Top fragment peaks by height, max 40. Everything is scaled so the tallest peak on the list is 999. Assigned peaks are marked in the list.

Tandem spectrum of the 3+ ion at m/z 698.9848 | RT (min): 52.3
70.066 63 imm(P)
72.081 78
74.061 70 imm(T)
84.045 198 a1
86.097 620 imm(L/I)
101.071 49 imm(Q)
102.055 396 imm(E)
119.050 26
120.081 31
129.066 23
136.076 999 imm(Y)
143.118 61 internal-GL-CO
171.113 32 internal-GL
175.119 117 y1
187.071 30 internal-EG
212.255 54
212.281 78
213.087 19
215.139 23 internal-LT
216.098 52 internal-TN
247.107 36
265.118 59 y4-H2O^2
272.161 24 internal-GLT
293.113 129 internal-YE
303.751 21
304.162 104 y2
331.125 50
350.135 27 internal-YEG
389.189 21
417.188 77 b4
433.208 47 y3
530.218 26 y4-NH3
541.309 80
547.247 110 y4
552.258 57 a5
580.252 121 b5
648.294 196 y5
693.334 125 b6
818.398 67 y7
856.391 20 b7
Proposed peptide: (-17.03)-QAPHYIYEYEGLTNEER (0.99)
Backbone bonds with an ion: 10 of 16; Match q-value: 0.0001; Protein's organism: Fructobacillus tropaeoli; Precursor neutral mass: 2093.933 Da; Residues whose order the peaks leave open: Q1-H4, E8-E10, G11-L12

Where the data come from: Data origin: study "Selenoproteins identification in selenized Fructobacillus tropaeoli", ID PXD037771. Sample from Fructobacillus tropaeoli. Sample conditions: strain: CRL 2034; material: cell-free extract; medium: MRSf; time: 24 h growth; extract: size-exclusion chromatography selenium peak fraction, trypsin digest. Protein cleavage by trypsin. The measurements used Q Exactive HF as the mass spectrometer and HCD for fragmentation.